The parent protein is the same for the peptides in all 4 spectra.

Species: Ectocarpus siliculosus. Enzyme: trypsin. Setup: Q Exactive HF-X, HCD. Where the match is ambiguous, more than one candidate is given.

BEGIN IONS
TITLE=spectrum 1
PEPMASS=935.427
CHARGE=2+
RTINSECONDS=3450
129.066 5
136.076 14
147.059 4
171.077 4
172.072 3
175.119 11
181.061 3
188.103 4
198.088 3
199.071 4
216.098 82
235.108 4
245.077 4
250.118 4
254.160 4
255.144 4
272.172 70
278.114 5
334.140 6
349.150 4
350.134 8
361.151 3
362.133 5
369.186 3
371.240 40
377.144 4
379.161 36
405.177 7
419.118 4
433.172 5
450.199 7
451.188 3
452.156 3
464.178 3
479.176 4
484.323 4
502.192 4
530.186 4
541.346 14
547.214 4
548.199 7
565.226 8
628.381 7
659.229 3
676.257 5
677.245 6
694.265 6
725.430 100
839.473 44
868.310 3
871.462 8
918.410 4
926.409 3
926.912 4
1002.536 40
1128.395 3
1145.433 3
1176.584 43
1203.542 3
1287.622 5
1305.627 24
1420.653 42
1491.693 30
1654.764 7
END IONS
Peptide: TNYADEC(+71.04)YNPSGIVPR, very likely
Annotated peaks: y7 (725.430), b2 (216.098), y2 (272.172), y8 (839.473), y10 (1176.584), y12 (1420.653), y9 (1002.536), y3 (371.240), b3 (379.161), y13 (1491.693), y11 (1305.627), immonium Y (136.076), y5 (541.346), y1 (175.119), internal YAD (350.134), b5 (565.226), b5-NH3 (548.199), y6 (628.381), b4 (450.199), y14 (1654.764), b6 (694.265), b6-NH3 (677.245), b4-NH3 (433.172), b3-NH3 (362.133), b6-H2O (676.257), internal NY (278.114), y11-H2O (1287.622), a2 (188.103), internal NYA (349.150), precursor-NH3++ (926.912), b5-H2O (547.214), y2-H2O (254.160), internal DE (245.077), internal YADE (479.176), internal YA (235.108), y2-NH3 (255.144), internal NY-CO (250.118), b2-NH3 (199.071), y4 (484.323), b3-H2O (361.151), b7 (868.310), b9-NH3 (1128.395), internal NYAD (464.178), b2-H2O (198.088)

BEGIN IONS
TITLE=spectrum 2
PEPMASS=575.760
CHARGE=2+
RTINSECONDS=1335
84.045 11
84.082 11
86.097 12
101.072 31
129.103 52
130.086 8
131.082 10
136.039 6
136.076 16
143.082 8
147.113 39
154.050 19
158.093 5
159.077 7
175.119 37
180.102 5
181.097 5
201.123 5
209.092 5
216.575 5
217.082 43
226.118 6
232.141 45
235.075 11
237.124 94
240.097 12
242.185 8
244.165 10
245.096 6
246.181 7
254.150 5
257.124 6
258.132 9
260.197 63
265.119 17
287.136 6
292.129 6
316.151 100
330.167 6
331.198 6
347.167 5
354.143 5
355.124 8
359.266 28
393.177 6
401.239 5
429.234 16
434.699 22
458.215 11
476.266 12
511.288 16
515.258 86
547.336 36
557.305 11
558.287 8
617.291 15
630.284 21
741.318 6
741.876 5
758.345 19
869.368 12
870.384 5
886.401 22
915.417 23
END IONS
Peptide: TYQQDPAN(+0.98)GR, near certain
Annotated peaks: a2 (237.124), y5 (515.258), y2 (232.141), y1 (175.119), immonium Q (101.072), y8 (886.401), y8-H2O++ (434.699), y6 (630.284), y7 (758.345), b2 (265.119), immonium Y (136.076), y8-NH3 (869.368), immonium Q-NH3 (84.045), y5++ (258.132), y7-NH3 (741.318), b3 (393.177), y3 (347.167), y1-NH3 (158.093)

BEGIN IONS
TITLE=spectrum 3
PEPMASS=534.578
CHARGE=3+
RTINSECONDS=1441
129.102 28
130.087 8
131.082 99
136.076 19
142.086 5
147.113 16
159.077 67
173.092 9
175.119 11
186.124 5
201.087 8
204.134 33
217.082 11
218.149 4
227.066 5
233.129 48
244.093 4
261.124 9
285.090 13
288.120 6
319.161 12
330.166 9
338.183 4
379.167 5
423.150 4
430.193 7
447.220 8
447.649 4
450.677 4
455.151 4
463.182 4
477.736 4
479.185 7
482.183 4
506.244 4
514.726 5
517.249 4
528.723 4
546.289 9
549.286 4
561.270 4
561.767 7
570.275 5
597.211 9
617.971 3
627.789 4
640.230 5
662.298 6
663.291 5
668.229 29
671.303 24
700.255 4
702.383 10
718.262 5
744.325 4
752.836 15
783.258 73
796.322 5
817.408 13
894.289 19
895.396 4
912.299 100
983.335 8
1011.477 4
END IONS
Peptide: PYSDQGHDGVVQDGK, near certain
Annotated peaks: a2 (233.129), y2 (204.134), y1-H2O (129.102), y13++ (671.303), immonium Y (136.076), y1 (147.113), y14++ (752.836), y8 (817.408), y3 (319.161), y7 (702.383), b2 (261.124), y5 (546.289), y4 (447.220), y1-NH3 (130.087), y11-NH3++ (561.767), b9++ (479.185), y4-NH3 (430.193), y13-H2O++ (662.298), y2-H2O (186.124), y11++ (570.275), y10 (1011.477), y14-NH3++ (744.325), y12++ (627.789), b4 (463.182), b10++ (528.723), y10++ (506.244), y11-H2O++ (561.270), y9++ (477.736), b8++ (450.677)

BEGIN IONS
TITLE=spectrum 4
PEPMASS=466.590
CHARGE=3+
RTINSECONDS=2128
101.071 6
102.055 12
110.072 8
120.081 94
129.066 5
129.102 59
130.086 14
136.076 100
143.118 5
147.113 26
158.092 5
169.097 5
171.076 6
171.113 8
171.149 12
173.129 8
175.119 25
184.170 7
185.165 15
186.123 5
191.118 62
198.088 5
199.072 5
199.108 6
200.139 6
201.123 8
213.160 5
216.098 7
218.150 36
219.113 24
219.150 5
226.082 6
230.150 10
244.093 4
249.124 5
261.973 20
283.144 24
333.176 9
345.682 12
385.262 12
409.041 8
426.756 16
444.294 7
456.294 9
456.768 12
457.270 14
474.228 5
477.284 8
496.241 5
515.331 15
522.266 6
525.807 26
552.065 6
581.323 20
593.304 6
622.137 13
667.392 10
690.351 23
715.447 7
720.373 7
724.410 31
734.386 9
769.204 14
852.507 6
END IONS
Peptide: AFEPTKGPNAPLR, near certain
Annotated peaks: immonium F (120.081), a2 (191.118), y7 (724.410), y10++ (525.807), y1 (175.119), b2 (219.113), y11-H2O++ (581.323), y8++ (426.756), immonium E (102.055), y3 (385.262), y6 (667.392), y4 (456.294), y9++ (477.284), y8 (852.507), y1-NH3 (158.092)

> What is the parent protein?
Delta-aminolevulinic acid dehydratase (ALAD, D8LEC7).

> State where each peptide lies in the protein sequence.
AFEPTKGPNAPLR (64-76), TNYADECYNPSGIVPR (170-185), PYSDQGHDGVVQDGK (207-221), TYQQDPANGR (303-312).

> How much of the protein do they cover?
Of the 412 residues in the protein, the peptides cover 54, or 13%.